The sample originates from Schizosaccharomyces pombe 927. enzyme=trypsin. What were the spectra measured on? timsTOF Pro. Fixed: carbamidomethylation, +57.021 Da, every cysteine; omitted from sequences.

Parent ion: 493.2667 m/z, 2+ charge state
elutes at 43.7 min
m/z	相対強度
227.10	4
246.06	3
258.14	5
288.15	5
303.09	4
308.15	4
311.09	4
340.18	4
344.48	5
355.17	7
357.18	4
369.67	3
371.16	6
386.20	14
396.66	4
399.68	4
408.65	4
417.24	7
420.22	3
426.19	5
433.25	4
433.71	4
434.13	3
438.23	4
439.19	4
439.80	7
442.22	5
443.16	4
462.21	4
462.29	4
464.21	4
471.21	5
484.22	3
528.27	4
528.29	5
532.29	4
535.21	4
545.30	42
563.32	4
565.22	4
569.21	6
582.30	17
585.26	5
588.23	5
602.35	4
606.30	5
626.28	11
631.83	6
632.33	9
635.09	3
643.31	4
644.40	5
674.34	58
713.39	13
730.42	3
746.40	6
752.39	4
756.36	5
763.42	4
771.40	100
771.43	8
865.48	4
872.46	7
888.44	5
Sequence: ITPEQLER (confident, 99%)
PTMs: none
Formula: C42H72N12O15
Monoisotopic mass: 984.5240 Da
Precursor mass error: -5.2 ppm
Explained intensity: 46%
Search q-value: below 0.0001
Protein's organism: Schizosaccharomyces pombe
Fragment matches: y6 771.40 | y5 674.34 | y4 545.30 | y6 2+ 386.20 | y7 872.46 | y3 417.24 | internal-PE 227.10 | y4-NH3 528.27